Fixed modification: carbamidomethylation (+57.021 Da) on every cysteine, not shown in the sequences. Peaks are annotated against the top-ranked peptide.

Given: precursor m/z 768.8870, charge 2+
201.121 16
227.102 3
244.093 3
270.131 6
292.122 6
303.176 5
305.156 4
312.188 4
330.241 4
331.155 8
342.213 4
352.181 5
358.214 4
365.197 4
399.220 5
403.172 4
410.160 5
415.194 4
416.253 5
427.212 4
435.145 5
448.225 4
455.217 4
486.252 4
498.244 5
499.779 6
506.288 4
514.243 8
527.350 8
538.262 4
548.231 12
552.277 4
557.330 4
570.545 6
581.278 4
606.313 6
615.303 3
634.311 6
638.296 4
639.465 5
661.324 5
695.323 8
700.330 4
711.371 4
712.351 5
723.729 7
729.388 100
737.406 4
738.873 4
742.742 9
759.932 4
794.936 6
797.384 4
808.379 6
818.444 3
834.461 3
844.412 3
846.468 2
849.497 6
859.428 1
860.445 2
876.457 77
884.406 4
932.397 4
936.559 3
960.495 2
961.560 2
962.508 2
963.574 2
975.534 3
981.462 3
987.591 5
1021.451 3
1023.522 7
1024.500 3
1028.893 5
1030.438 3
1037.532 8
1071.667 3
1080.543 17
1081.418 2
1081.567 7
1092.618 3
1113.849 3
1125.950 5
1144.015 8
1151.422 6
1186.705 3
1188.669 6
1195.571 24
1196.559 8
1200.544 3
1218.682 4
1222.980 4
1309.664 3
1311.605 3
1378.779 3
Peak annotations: [(729.388, "y6+"), (876.457, "y7+"), (1195.571, "y10+"), (1080.543, "y9+"), (201.121, "a2+"), (514.243, "b5+"), (1023.522, "y8+"), (808.379, "b7+"), (399.220, "int ILDG"), (303.176, "y2+"), (486.252, "a5+"), (365.197, "y6++"), (711.371, "y12++"), (615.303, "y5-NH3+"), (859.428, "y7-NH3+")]
Candidate: DILDGFFPSELQR (prob. 99%)
Mods: none | Chemical formula: C70H105N17O22 | Theoretical neutral mass: 1535.7620 Da | Mass error: -1.7 ppm | Explained intensity: 43% | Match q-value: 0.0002 | Source protein: UBX domain-containing protein 11 (Ubxn11, Q9D572) | Protein positions: 260-272 | Taxon: Mus musculus | Residues the ladder does not order: P8-L11, Q12-R13

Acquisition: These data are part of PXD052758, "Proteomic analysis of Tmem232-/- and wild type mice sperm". Biological source: Mus musculus. Sample conditions: material: sperm from caudal epididymis; time: 8 weeks old; multiplexed genotypes: Tmem232 knockout and wild type. Digestion was done with trypsin. MS used: timsTOF Pro. Processing: isotope clusters collapsed and converted to charge 1; other peaks left as measured.